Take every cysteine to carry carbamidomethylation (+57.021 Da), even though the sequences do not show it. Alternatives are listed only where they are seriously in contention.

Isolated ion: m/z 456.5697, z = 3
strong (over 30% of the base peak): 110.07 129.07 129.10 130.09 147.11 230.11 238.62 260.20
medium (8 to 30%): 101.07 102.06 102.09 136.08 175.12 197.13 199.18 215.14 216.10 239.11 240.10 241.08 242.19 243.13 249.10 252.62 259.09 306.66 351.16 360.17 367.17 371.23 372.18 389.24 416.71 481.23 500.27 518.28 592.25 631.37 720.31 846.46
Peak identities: y1 147.11 | y2 260.20 | y3 389.24 | y4 518.28 | y5 631.37 | y7 846.46 | y1-H2O 129.10 | y1-NH3 130.09 | y2-H2O 242.19 | y3-H2O 371.23 | y4-H2O 500.27 | b2-H2O 239.11 | b2-NH3 240.10 | b3-H2O 367.17 | b4-H2O²⁺ 252.62 | b5-NH3 592.25 | b6-NH3 720.31 | b6-H2O²⁺ 360.17 | b7-H2O²⁺ 416.71 | b8-H2O²⁺ 481.23 | a1 101.07 | internal LE-CO 215.14 | internal SQ 216.10 | internal EE-H2O 241.08 | internal LE 243.13 | internal EE 259.09 | internal LEE 372.18 | imm(E) 102.06 | imm(H) 110.07
Candidates:
* QQQHSQLEELK: high, 99%
PTMs: none | Calculated monoisotopic mass: 1366.6841 Da | Error: +2.3 ppm | Intensity explained: 77% | Residues whose order the peaks leave open: Q1-H4, S5-Q6

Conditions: Organisms in this study: Caenorhabditis elegans and Homo sapiens. The enzyme used for digestion was trypsin. For these measurements the instrument was Q Exactive HF and fragmentation was done by HCD.